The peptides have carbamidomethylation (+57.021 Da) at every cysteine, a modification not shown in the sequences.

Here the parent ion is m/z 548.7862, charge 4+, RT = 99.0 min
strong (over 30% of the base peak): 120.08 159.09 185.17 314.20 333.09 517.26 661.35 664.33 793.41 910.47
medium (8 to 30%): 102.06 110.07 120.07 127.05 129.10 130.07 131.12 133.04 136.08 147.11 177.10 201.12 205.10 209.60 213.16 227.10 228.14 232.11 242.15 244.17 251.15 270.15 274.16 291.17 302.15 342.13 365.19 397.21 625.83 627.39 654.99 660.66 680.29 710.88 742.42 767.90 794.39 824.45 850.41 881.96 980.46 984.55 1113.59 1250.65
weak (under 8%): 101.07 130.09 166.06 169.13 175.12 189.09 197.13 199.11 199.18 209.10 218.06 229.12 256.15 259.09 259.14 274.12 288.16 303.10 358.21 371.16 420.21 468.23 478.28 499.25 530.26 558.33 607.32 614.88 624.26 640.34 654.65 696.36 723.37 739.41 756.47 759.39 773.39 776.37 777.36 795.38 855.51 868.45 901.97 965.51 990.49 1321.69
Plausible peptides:
#1 VLCGDLNVAHEEIDLRNPK (secure, 99%)
Mods: only the fixed ones
Molecular formula: C93H154N28O31S
Monoisotopic mass: 2191.1056 Da
Precursor error: +4.6 ppm
Share of listed intensity explained: 39%
Cleavages seen: 16 of 18
From protein: DNA repair nuclease/redox regulator APEX1 (APEX1, P27695)
Species: Homo sapiens
Neutral mass: 2191.116 Da
Order not shown by the fragments: V1-L2, L15-R16
Ion assignments:
  102.06 imm(E)
  110.07 imm(H)
  129.10 y1-H2O
  130.09 y1-NH3
  133.04 imm(C(cam))
  147.11 y1
  185.17 a2
  213.16 b2
  244.17 y2
  314.20 y5++
  333.09 int. CGD
  358.21 y3
  607.32 y16+++
  625.83 y10++
  627.39 y5
  660.66 y17+++
  661.35 y11++
  710.88 y12++
  742.42 y6
  759.39 y13-NH3++
  767.90 y13++
  824.45 y14++
  855.51 y7
  881.96 y15++
  910.47 y16++
  984.55 y8
  990.49 y17++
  1113.59 y9
  1250.65 y10
  1321.69 y11

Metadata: Organism of origin: Homo sapiens. Conditions of this sample: material: stimulated saliva; extract: LysC and trypsin digest; method: nano-LC C18 reversed phase, Q Exactive HF, top12 DDA HCD. These are HCD spectra.